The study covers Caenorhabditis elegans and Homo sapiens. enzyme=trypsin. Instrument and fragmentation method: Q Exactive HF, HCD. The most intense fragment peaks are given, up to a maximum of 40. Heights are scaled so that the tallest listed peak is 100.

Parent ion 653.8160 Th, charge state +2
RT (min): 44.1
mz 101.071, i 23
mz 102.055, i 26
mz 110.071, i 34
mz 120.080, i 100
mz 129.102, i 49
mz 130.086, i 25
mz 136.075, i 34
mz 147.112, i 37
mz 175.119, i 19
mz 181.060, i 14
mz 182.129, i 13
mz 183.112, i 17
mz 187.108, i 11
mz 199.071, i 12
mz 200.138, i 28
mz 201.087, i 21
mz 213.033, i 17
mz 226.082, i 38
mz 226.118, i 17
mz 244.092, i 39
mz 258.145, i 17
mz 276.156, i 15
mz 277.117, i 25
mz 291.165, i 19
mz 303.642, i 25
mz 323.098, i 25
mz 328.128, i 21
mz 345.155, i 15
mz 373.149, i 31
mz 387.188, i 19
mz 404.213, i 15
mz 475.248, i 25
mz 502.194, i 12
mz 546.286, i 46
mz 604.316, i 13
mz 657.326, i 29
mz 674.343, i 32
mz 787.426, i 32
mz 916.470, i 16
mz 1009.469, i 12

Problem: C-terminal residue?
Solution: Lysine, K.

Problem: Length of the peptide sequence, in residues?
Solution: The peptide is 11 residues long.

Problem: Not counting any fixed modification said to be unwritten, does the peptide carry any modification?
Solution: No reportable modification.

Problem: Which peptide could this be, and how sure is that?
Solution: ENFELQAAQEK
Est. probability: 99%
Competing matches: none

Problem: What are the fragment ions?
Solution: 101.071 is Q immonium; 102.055 is a1; 120.080 is F immonium; 129.102 is y1-H2O; 130.086 is y1-NH3; 147.112 is y1; 226.082 is b2-H2O; 244.092 is b2; 258.145 is y2-H2O; 276.156 is y2; 277.117 is FE internal; 373.149 is b3-H2O; 387.188 is y3-NH3; 404.213 is y3; 475.248 is y4; 502.194 is b4-H2O; 546.286 is y5; 674.343 is y6; 787.426 is y7; 916.470 is y8

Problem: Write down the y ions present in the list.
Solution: y1, y2, y3, y4, y5, y6, y7 and y8.

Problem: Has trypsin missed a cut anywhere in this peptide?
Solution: No missed cleavages.